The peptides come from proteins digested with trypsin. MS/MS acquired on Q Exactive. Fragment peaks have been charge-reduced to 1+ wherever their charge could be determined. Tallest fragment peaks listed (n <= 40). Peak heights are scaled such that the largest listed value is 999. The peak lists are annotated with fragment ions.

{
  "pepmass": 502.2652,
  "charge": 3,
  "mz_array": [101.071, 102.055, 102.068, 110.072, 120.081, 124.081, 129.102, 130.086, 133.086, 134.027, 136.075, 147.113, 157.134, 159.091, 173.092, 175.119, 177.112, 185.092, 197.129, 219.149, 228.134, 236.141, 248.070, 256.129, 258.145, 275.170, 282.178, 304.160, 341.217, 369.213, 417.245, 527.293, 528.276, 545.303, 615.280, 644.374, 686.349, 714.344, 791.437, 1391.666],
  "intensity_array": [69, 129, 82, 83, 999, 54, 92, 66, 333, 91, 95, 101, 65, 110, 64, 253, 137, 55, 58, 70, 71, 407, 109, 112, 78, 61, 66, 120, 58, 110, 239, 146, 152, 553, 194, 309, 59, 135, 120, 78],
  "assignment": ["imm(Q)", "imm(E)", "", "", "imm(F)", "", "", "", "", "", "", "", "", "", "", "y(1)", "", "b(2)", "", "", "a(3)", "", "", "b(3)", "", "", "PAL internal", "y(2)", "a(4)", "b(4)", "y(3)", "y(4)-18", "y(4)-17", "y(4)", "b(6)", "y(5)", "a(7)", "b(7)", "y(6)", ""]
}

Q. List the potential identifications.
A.
1. SPALMDVFVQLER - 99%

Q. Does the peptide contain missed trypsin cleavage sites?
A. Count: 0.